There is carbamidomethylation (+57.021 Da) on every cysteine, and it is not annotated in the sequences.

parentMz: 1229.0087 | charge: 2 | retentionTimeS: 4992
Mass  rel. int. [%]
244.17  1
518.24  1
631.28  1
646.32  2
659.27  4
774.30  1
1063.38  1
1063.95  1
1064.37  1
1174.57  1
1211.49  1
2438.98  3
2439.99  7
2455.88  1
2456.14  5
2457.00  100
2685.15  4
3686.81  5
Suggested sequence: GSWNDVDCEGYNDWLCEIPK
Est. probability: 90%
Modifications: only the fixed ones; Formula: C106H149N27O37S2; Precursor error: -0.8 ppm; Intensity explained: 81%; Backbone bonds with an ion: 7 of 19; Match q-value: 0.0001; Measured neutral mass: 2456.003 Da
Assignments: y2 = 244.17 | y5 = 646.32 | y9 = 1174.57 | y17 2+ = 1063.95 | b6 = 659.27 | b7 = 774.30 | b9 = 1063.38 | a6 = 631.28 | precursor = 2457.00 | b9 13C = 1064.37

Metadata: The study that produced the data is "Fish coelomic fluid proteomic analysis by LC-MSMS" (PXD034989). The digest was prepared with trypsin. Instrument used: timsTOF Pro.